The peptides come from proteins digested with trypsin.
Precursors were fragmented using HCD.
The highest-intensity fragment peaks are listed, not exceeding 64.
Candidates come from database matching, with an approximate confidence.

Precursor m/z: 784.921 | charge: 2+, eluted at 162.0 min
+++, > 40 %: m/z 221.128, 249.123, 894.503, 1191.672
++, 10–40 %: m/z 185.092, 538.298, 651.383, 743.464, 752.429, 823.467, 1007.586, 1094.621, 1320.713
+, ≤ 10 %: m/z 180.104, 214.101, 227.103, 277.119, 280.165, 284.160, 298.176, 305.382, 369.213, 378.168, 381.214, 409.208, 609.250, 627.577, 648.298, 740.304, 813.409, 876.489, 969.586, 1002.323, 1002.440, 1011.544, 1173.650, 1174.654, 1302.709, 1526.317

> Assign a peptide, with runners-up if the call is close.
TFEPSIAATLSYLR (0.99)

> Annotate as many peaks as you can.
538.30 -> y4, 651.38 -> y5, 752.43 -> y6, 823.47 -> y7, 894.50 -> y8, 1007.59 -> y9, 1094.62 -> y10, 1191.67 -> y11, 1320.71 -> y12, 249.12 -> b2, 378.17 -> b3, 876.49 -> y8-H2O, 1174.65 -> y11-NH3, 1302.71 -> y12-H2O, 221.13 -> a2, 185.09 -> internal PS, 227.10 -> internal EP, 277.12 -> internal FE, 280.17 -> internal PSI-H2O, 298.18 -> internal PSI, 369.21 -> internal PSIA